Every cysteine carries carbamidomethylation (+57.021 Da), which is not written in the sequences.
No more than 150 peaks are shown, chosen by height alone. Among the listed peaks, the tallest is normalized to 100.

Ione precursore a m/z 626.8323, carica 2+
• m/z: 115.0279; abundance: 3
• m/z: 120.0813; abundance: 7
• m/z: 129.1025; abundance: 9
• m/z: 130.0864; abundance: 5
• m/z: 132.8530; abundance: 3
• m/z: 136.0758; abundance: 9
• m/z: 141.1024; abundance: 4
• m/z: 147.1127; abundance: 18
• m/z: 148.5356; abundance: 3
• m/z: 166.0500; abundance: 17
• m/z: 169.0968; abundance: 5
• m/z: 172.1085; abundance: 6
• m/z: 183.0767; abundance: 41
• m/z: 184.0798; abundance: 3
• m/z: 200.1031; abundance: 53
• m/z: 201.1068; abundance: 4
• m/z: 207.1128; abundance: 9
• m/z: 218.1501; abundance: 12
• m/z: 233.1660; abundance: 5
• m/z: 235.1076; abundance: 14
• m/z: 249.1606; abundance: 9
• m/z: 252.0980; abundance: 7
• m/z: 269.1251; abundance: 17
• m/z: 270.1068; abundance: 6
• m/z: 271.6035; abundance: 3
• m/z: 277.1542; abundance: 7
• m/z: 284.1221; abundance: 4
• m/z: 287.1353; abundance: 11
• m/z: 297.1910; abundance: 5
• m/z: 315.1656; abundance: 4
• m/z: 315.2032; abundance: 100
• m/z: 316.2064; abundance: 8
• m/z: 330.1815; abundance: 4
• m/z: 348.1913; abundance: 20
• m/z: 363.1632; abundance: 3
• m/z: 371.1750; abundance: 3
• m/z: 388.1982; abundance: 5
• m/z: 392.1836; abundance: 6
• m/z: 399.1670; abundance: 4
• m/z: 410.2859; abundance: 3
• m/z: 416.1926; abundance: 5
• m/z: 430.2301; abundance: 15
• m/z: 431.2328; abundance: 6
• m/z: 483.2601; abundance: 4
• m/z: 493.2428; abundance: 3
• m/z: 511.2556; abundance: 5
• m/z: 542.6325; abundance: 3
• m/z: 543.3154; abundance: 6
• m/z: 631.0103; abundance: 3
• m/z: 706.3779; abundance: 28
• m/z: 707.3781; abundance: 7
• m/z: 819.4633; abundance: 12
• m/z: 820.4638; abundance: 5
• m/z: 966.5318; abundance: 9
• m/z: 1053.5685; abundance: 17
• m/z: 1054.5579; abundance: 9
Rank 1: AQSFIYIDPAK
Certainty: 0.99
Competing matches: none close
Modifications: none | Molecular formula: C59H89N13O17 | Calculated mass: 1251.6499 Da | Mass error: +0.1 ppm | Matched intensity: 86% | Neutral mass: 1251.650 Da | Order not shown by the fragments: A1-Q2
Peaks accounted for: 315.2032 [y_3], 200.1031 [b_2], 183.0767 [b_2-NH3], 706.3779 [y_6], 348.1913 [internal-SFI], 147.1127 [y_1], 1053.5685 [y_9], 269.1251 [b_3-H2O], 430.2301 [y_4], 235.1076 [internal-SF], 819.4633 [y_7], 218.1501 [y_2], 287.1353 [b_3], 249.1606 [internal-IY-CO], 207.1128 [internal-SF-CO], 136.0758 [imm. Y], 966.5318 [y_8], 129.1025 [y_1-H2O], 316.2064 [y_3 iso1], 707.3781 [y_6 iso1], 120.0813 [imm. F], 277.1542 [internal-IY], 543.3154 [y_5], 431.2328 [y_4 iso1], 270.1068 [b_3-NH3], 172.1085 [a_2], 392.1836 [internal-YID], 820.4638 [y_7 iso1], 297.1910 [y_3-H2O], 416.1926 [b_4-H2O], 169.0968 [internal-PA], 511.2556 [internal-SFIY], 130.0864 [y_1-NH3], 330.1815 [internal-SFI-H2O], 201.1068 [b_2 iso1], 141.1024 [internal-PA-CO], 284.1221 [internal-DPA], 184.0798 [b_2-NH3 iso1]

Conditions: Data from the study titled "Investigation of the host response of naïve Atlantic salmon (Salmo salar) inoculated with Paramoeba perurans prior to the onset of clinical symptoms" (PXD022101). Sample origin: Salmo salar. Sample details: material: blood serum. Protease: trypsin. How were the spectra acquired? On Q Exactive, using HCD.